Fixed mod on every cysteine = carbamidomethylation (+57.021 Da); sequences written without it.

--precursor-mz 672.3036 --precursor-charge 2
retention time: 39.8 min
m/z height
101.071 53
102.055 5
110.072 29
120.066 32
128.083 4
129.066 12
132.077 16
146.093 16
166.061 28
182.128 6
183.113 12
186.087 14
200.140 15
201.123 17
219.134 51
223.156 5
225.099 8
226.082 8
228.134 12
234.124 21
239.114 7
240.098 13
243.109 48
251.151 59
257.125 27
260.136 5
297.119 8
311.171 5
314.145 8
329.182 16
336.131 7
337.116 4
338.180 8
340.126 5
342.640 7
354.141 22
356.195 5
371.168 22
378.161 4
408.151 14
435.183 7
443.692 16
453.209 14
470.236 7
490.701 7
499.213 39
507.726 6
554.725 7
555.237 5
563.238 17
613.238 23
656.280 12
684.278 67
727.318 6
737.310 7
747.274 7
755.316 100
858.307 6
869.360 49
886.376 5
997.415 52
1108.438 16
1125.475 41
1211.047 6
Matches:
1. IHSDCAANQQVT [0.99]
Theoretical neutral mass: 1342.5936 Da
Precursor mass error: -0.7 ppm
Matched intensity: 78%
Bond coverage: 10 of 11
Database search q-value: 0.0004
Protein match: Desmoglein-1 (DSG1, Q02413)
Protein positions: 73-84
Specificity: one end was not made by the enzyme
Residues whose order the peaks leave open: I1-H2
Peak identities: 755.32: b7, 684.28: b6, 251.15: b2, 101.07: imm Q, 997.42: b9, 219.13: y2, 869.36: b8, 243.11: internal NQ, 1125.48: b10, 499.21: b9++, 120.07: y1, 110.07: imm H, 257.13: internal QQ, 613.24: b5, 371.17: internal NQQ, 563.24: b10++, 201.12: y2-H2O, 1108.44: b10-NH3, 329.18: y3-H2O, 200.14: internal QV-CO, 186.09: internal AN, 453.21: b4, 656.28: a6, 228.13: internal QV, 338.18: b3, 225.10: internal HS, 314.15: internal ANQ, 435.18: b8++, 490.70: b9-NH3++, 737.31: b7-H2O, 470.24: internal NQQV, 554.73: b10-NH3++, 342.64: b6++, 727.32: a7, 223.16: a2, 356.20: internal QQV, 102.06: y1-H2O, 340.13: internal HSD, 378.16: b7++

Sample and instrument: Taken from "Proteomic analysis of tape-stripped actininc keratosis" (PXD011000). The sample derives from Homo sapiens. The study evaluates tape stripping of the stratum corneum as a non-invasive way to profile the skin proteome in actinic keratosis. Tape strips from lesional and normal skin of five patients were analysed by label-free LC-MS/MS, each in two technical replicate injections. Conditions of this sample: material: skin stratum corneum (tape strip); clinical group: normal skin. The enzyme used for digestion was trypsin. These are HCD spectra acquired on Q Exactive.